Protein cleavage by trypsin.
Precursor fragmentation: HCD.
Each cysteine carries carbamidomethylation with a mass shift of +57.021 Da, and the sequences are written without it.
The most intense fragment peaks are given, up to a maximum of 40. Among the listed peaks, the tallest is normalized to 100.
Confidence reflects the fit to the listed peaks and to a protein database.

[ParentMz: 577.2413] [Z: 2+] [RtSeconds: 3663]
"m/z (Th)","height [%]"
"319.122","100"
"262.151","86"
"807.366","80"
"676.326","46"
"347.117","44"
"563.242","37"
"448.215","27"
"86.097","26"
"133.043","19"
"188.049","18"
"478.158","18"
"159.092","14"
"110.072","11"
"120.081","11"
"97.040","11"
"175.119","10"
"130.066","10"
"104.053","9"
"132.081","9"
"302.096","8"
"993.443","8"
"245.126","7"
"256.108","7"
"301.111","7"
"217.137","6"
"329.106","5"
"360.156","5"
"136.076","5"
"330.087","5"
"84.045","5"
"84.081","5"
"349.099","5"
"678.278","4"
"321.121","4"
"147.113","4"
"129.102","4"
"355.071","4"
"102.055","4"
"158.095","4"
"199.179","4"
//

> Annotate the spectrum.
- imm(L/I), 86.097
- imm(M), 104.053
- a1, 133.043
- y1-NH3, 158.095
- imm(W), 159.092
- y1, 175.119
- y2-NH3, 245.126
- y2, 262.151
- internal-DAD, 302.096
- a2, 319.122
- b2-H2O, 329.106
- b2, 347.117
- internal-MID, 360.156
- y4, 448.215
- b3, 478.158
- y5, 563.242
- y6, 676.326
- y7, 807.366
- y8, 993.443

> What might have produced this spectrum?
1. CWMIDADSR, probability 0.99

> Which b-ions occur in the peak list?
b2 and b3.